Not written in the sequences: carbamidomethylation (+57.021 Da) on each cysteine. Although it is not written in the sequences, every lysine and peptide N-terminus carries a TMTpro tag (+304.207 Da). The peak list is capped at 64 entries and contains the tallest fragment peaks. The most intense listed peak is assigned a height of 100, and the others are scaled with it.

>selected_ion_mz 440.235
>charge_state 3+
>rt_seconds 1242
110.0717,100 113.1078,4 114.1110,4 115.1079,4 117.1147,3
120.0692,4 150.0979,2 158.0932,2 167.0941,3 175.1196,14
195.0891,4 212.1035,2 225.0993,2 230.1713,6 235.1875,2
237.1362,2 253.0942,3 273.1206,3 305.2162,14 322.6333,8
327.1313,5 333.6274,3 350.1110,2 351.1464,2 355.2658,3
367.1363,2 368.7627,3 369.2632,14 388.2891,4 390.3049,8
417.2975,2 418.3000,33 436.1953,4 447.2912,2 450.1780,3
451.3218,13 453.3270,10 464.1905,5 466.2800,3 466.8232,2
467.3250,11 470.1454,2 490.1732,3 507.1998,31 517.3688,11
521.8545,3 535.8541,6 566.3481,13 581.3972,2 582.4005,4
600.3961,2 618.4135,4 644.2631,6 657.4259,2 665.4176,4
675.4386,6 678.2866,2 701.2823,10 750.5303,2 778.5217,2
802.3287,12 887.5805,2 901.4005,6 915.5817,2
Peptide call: LVTGHGCDR
Chance of being right: 99%
Theoretical neutral mass: 1317.6784 Da | Intensity explained: 64% | Bond coverage: 7 of 8 | Protein's organism: Mus musculus | Stretches of unproven order: C7-D8
Peak assignments:
| m/z | ion |
|---|---|
| 175.1196 | y1 +R |
| 450.1780 | y3 +CD |
| 507.1998 | y4 +G |
| 644.2631 | y5 +H |
| 322.6333 | y5++ |
| 701.2823 | y6 +G |
| 351.1464 | y6++ |
| 802.3287 | y7 +T |
| 901.4005 | y8 +V |
| 418.3000 | b1 +L |
| 517.3688 | b2 +V |
| 618.4135 | b3 +T |
| 675.4386 | b4 +G |
| 158.0932 | y1-NH3 |
| 273.1206 | y2-NH3 |
| 490.1732 | y4-NH3 |
| 657.4259 | b4-H2O |
| 390.3049 | a1 |
| 167.0941 | GH-CO internal |
| 195.0891 | GH internal |
| 470.1454 | HGCD internal |
| 110.0717 | imm H |
| 305.2162 | tag ion |

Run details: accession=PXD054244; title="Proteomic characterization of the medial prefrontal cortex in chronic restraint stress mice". The sample was obtained from Mus musculus. Conditions of this sample: material: medial prefrontal cortex. Proteolysis: trypsin. Which instrument? Orbitrap Fusion Lumos.